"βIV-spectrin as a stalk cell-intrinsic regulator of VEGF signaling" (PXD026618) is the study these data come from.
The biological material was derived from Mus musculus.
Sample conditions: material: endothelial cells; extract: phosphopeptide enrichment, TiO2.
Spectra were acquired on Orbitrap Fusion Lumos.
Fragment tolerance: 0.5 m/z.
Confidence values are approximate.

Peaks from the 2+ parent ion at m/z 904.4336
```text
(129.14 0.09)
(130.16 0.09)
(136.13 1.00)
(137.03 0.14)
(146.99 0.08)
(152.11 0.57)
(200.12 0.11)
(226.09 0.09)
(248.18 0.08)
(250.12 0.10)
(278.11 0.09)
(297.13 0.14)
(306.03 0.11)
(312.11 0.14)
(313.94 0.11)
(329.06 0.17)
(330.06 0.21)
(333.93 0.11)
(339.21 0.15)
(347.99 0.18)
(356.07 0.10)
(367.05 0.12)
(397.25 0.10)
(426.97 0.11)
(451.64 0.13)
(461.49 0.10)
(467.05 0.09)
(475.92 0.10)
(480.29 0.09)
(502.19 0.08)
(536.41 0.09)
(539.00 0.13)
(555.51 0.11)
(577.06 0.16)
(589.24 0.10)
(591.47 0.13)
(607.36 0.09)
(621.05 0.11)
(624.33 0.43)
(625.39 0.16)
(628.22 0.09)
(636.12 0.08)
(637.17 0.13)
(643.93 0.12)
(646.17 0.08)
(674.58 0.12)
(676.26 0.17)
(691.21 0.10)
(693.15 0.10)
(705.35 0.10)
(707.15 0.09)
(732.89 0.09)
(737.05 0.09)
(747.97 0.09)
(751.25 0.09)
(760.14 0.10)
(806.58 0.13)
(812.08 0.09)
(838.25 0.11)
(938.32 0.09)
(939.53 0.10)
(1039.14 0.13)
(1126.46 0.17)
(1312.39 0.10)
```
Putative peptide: no reliable match